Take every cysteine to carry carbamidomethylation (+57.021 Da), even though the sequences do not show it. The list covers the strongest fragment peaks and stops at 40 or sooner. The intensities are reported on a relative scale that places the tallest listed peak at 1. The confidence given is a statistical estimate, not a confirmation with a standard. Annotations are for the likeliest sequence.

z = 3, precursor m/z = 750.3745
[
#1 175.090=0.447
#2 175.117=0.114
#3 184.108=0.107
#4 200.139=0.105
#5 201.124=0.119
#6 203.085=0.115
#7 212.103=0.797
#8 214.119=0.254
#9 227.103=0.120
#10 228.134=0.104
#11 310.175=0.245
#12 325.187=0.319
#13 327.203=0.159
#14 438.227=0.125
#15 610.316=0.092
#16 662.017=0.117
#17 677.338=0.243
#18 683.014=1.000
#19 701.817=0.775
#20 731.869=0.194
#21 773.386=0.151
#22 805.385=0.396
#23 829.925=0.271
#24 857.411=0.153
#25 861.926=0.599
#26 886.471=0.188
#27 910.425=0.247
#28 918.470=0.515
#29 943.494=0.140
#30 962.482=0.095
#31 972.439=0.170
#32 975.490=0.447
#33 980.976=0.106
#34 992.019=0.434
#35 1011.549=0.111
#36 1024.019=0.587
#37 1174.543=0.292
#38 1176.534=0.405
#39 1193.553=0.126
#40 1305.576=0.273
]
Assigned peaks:
175.090  a2
184.108  internal PN-CO
200.139  internal NI-CO
203.085  b2
212.103  internal PN
228.134  internal NI
310.175  y2
325.187  internal PNI
610.316  y6
683.014  y19^3+
731.869  y14^2+
773.386  y15-CH4SO^2+
805.385  y15^2+
829.925  y16-CH4SO^2+
861.926  y16^2+
886.471  y17-CH4SO^2+
910.425  y9
918.470  y17^2+
943.494  y18-CH4SO^2+
975.490  y18^2+
992.019  y19-CH4SO^2+
1024.019  y19^2+
1193.553  y12
Candidate sequences:
1) AMPNILM[+15.9949]LRPADGNETAGAYK [secure]
Modifications: oxidation on M7; Elemental formula: C96H157N27O31S2; Mass error: +1.6 ppm; Matched intensity: 68%; Precursor neutral mass: 2248.102 Da
Looks chimeric with: VPEGFDYELYNR (2+, m/z 751.35): y1 175.117, y6 857.411, y7 972.439, y9 1176.534, y10 1305.576

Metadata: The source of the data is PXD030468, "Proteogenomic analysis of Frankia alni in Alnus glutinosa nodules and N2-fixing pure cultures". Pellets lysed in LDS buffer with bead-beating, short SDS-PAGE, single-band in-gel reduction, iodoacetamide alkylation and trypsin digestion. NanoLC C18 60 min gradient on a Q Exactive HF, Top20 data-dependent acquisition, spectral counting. Experimental condition: organism: Frankia alni; strain: ACN14a. Protease used: trypsin. Which instrument? Q Exactive HF.